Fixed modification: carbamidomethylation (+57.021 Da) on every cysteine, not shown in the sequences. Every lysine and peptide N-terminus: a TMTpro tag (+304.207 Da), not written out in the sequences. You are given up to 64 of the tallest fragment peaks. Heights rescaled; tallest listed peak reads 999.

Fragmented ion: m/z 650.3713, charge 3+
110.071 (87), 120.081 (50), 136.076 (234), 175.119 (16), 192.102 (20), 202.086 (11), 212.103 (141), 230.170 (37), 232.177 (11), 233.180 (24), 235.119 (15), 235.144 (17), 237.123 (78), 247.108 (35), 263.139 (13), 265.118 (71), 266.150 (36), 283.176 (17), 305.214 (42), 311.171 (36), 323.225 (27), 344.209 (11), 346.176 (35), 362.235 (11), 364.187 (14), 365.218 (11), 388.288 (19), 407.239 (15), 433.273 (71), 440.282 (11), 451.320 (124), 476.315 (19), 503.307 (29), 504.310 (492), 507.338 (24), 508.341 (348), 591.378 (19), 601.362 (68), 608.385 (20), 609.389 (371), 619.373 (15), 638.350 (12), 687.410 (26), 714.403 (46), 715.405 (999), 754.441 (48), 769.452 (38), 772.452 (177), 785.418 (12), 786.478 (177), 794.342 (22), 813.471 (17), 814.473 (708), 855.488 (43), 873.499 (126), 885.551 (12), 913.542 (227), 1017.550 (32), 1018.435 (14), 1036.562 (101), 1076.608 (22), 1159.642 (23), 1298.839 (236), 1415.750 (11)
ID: GAAPNVVYTYTGK
Confidence: very high
Mods: only the fixed ones
Molecular formula: C77[13C]14H143N17[15N]4O25
Calculated mass: 1948.0915 Da
Precursor mass error: +0.3 ppm
Bond coverage: 12 of 12
Protein match: Cleavage and polyadenylation specificity factor subunit 6 (Cpsf6, A6IGS9)
Species: Rattus norvegicus
Neutral mass: 1948.092 Da
Identified fragments:
ion	m/z
imm. Y	136.076
PN internal	212.103
VY-CO internal	235.144
YT-CO internal	237.123
YT-H2O internal	247.108
VY internal	263.139
YT internal	265.118
tag ion	305.214
PNV internal	311.171
VYT-H2O internal	346.176
b1	362.235
VYT internal	364.187
b2	433.273
y1	451.320
a3	476.315
b3	504.310
y2	508.341
y3-H2O	591.378
b4	601.362
y3	609.389
a5	687.410
b5	715.405
y4-H2O	754.441
y4	772.452
a6	786.478
b6	814.473
y5-H2O	855.488
y5	873.499
a7	885.551
b7	913.542
y6	1036.562
b8	1076.608
b9-H2O	1159.642
Likely co-fragmented peptide: MTTFFSHNFNEDR (3+), giving y1 175.119, b3 638.350, b4 785.418, y6 794.342, y8 1018.435

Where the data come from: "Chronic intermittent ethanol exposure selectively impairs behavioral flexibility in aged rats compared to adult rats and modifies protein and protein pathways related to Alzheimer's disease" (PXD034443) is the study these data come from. The sample was obtained from Rattus norvegicus. Sample details: material: hippocampus; time: aged (70 weeks old at start); tmt mix: ethanol gavage and water gavage rats; fraction: 10. Protease used: trypsin. What were the spectra measured on? Q Exactive HF.